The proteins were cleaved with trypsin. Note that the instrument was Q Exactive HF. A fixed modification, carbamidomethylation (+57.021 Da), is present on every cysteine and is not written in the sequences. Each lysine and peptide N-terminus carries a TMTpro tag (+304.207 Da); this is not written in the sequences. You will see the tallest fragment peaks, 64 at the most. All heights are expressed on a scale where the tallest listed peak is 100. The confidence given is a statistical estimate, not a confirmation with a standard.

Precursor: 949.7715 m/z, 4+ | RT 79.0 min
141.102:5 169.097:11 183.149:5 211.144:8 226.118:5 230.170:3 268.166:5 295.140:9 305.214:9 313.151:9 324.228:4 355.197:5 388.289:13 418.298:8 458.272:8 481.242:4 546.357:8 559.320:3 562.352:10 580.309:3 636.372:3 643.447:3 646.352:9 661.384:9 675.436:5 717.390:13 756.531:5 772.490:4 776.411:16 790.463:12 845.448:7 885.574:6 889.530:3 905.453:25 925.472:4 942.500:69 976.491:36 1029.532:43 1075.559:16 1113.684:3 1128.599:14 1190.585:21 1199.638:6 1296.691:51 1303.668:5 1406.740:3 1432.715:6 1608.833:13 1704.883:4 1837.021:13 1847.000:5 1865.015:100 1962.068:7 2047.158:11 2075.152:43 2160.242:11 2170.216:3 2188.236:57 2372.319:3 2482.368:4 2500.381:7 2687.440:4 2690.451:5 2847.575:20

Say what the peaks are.
internal PA-CO = 141.10, internal PA = 169.10, internal PL-CO = 183.15, internal PL = 211.14, internal QP = 226.12, internal PAV = 268.17, internal PSQ-H2O = 295.14, tag ion = 305.21, internal PSQ = 313.15, internal PLL = 324.23, internal PAVS = 355.20, b1 = 418.30, y4 = 458.27, internal PSQPA = 481.24, b2 = 546.36, y5 = 559.32, internal EK = 562.35, internal PSQPAV = 580.31, internal PLLPSQ = 636.37, internal KPL = 643.45, y6 = 646.35, b3 = 661.38, internal IEK = 675.44, y7 = 717.39, internal KPLL = 756.53, internal IEKP = 772.49, b4 = 776.41, internal DIEK = 790.46, y8 = 845.45, b5 = 905.45, y9-NH3 = 925.47, y9 = 942.50, b6 = 976.49, y10 = 1029.53, b7 = 1075.56, y11 = 1128.60, b8 = 1190.59, y12 = 1199.64, y13 = 1296.69, b9 = 1303.67, y14-H2O = 1406.74, b10 = 1432.72, y16 = 1608.83, y17-NH3 = 1704.88, a11 = 1837.02, b11-H2O = 1847.00, b11 = 1865.02, b12 = 1962.07, a13 = 2047.16, b13 = 2075.15, a14 = 2160.24, b14-H2O = 2170.22, b14 = 2188.24, b16 = 2372.32, b17-H2O = 2482.37, b17 = 2500.38

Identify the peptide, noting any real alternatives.
  LQDDEAVDIEKPLLPSQPAVSPQASTPVSR 99%

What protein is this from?
TP53-binding protein 1 (Tp53bp1, F1M842), residues 411 to 440.

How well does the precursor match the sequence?
The expected m/z is 949.7711, making the error +0.5 ppm.

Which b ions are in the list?
b1, b2, b3, b4, b5, b6, b7, b8, b9, b10, b11, b12, b13, b14, b16 and b17.

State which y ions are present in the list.
y4, y5, y6, y7, y8, y9, y10, y11, y12, y13 and y16.